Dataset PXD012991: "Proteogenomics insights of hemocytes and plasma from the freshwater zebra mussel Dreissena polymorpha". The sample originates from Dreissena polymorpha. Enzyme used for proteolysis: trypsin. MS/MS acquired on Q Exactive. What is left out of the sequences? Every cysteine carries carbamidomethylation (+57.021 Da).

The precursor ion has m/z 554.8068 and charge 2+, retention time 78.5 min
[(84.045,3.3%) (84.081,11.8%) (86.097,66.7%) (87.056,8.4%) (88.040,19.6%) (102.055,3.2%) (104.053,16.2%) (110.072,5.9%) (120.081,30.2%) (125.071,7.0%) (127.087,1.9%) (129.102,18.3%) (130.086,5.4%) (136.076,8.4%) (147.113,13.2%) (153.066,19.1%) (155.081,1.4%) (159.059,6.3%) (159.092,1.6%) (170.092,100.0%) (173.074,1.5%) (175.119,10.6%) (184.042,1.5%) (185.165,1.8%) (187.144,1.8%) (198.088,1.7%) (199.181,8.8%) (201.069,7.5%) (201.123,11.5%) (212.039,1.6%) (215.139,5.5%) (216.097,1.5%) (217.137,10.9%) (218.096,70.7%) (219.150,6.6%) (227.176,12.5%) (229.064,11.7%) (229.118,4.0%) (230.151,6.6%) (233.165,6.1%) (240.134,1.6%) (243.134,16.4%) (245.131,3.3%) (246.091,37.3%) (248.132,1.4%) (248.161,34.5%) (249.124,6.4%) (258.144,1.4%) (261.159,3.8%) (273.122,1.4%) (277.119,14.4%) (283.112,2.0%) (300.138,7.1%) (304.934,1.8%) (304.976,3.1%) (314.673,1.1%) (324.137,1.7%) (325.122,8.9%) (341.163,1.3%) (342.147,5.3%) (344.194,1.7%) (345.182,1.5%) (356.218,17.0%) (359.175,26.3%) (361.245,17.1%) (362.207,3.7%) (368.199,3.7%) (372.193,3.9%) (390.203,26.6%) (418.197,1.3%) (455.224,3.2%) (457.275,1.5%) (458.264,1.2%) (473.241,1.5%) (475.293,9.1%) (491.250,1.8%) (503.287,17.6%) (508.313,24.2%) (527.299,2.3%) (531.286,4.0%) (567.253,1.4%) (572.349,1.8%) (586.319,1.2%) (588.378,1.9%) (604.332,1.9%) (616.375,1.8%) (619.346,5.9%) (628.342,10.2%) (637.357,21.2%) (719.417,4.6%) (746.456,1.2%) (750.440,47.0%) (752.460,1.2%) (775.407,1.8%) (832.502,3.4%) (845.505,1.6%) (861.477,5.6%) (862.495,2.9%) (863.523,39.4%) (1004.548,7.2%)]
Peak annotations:
- y1 +K, 147.113
- y2 +T, 248.161
- y3 +I, 361.245
- y4 +F, 508.313
- y5 +E, 637.357
- y6 +L, 750.440
- y7 +L, 863.523
- b2 +NM, 246.091
- b3 +L, 359.175
- y1-H2O, 129.102
- y1-NH3, 130.086
- y2-H2O, 230.151
- y5-H2O, 619.346
- b2-NH3, 229.064
- b3-H2O, 341.163
- b3-NH3, 342.147
- a1, 87.056
- a2, 218.096
- int IT-CO, 187.144
- int LL-CO, 199.181
- int IT, 215.139
- int ML-CO, 217.137
- int LL, 227.176
- int FI-CO, 233.165
- int LE, 243.134
- int ML, 245.131
- int EF-CO, 249.124
- int FI, 261.159
- int EF, 277.119
- int FIT-H2O, 344.194
- int LLE, 356.218
- int FIT, 362.207
- int LEF-H2O, 372.193
- int LEF, 390.203
- int EFIT, 491.250
- int LLEF, 503.287
- immonium E-H2O, 84.045
- immonium K-NH3, 84.081
- immonium L/I, 86.097
- immonium E, 102.055
- immonium M, 104.053
- immonium F, 120.081
Peptide call: NMLLEFITK
Conf.: near certain, 99%
Mods: none
Cleavages seen: 7 of 8
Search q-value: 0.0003
Order not shown by the fragments: N1-M2